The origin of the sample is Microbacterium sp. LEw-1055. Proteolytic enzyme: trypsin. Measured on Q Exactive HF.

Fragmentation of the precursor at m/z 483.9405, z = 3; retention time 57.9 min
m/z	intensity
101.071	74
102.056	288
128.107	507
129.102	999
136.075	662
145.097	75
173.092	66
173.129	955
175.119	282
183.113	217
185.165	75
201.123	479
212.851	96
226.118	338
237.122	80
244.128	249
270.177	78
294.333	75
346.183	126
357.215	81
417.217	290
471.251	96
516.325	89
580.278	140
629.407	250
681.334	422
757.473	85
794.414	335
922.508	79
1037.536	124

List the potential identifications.
VTVLDKLTYAGNR
ID confidence: near certain

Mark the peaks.
y1	175.119
y3	346.183
y4	417.217
y5	580.278
y6	681.334
y7	794.414
y8	922.508
y9	1037.536
b2	201.123
b2-H2O	183.113
a2	173.129
internal DK	244.128
internal LDK	357.215
Imm-Y	136.075